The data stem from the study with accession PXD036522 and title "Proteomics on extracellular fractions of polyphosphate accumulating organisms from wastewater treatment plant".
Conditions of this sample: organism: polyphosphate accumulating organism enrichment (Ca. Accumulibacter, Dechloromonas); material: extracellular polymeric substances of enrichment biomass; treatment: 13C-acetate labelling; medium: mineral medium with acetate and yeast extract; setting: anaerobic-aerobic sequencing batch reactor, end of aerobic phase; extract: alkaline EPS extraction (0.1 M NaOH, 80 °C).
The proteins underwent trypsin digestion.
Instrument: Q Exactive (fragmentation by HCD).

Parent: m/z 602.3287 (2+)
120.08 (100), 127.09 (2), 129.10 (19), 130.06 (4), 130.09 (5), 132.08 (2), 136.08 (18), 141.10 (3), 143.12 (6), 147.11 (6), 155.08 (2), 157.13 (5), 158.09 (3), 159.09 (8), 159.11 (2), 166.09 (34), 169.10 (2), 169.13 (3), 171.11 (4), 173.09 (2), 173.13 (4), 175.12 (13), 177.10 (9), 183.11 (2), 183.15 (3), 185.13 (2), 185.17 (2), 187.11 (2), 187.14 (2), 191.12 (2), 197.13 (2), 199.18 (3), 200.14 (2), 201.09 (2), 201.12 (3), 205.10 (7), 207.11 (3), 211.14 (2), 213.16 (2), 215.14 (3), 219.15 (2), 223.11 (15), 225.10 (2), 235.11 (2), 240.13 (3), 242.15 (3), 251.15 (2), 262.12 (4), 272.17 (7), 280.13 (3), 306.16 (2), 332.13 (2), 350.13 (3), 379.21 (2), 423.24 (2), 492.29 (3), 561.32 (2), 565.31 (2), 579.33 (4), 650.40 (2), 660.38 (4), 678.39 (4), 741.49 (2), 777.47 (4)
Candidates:
1) IGAIHSVVFGGF, 99%
Molecular formula: C58H86N14O14; Explained intensity: 56%; Cleavage: one end was not made by the enzyme; Order not fixed by the main ion series: I1-G2, I4-H5
Peak labels:
  120.08 Imm-F
  143.12 a2
  157.13 internal-AI-CO
  159.11 internal-SV-CO
  166.09 y1
  169.10 internal-SV-H2O
  171.11 b2
  185.13 internal-AI
  187.11 internal-SV
  205.10 y2-H2O
  223.11 y2
  225.10 internal-HS
  242.15 b3
  251.15 internal-IH
  262.12 y3-H2O
  280.13 y3
  492.29 b5
  561.32 b6-H2O
  579.33 b6
  660.38 b7-H2O
  678.39 b7
  777.47 b8